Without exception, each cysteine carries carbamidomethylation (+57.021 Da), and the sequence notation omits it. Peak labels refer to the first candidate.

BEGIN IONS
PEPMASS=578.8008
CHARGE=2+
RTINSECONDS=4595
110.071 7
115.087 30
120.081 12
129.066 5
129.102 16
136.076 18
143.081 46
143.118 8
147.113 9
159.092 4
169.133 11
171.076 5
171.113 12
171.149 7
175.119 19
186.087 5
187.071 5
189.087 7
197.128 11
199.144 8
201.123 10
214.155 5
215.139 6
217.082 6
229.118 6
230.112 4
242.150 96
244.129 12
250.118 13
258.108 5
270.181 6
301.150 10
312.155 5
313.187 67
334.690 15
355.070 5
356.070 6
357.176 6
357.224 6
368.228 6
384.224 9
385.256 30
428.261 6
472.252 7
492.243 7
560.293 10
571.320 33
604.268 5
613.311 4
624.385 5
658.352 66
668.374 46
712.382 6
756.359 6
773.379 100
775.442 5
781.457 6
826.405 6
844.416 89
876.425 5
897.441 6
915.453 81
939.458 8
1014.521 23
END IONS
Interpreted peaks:
175.119 y1 +R
385.256 y3 +PL
571.320 y5 +GE
658.352 y6 +S
773.379 y7 +D
844.416 y8 +A
915.453 y9 +A
1014.521 y10 +V
143.081 b1 +(carb)-V
242.150 b2 +V
313.187 b3 +A
384.224 b4 +A
368.228 y3-NH3
756.359 y7-NH3
826.405 y8-H2O
897.441 y9-H2O
115.087 a1
214.155 a2
143.118 int VA-CO
171.113 int VA
187.071 int AD
258.108 int AAD
357.176 int VAAD
Shortlist:
- (carb)-VVAADSGEPLR (90%)
Intensity explained: 68%
Bond coverage: 8 of 10
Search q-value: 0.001
Species: Homo sapiens
Neutral mass: 1155.587 Da
Order not shown by the fragments: G7-E8, P9-L10

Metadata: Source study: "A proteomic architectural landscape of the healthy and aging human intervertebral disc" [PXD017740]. The sample derives from Homo sapiens. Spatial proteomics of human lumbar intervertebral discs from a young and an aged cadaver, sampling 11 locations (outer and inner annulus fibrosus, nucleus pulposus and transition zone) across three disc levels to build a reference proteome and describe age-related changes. Conditions of this sample: material: intervertebral disc; extract: 4M guanidine hydrochloride extract, tryptic peptides; fraction: high pH reversed-phase fraction 2. Proteolysis: trypsin. The fragmentation method was HCD, and the measurements were made on Orbitrap Fusion Lumos.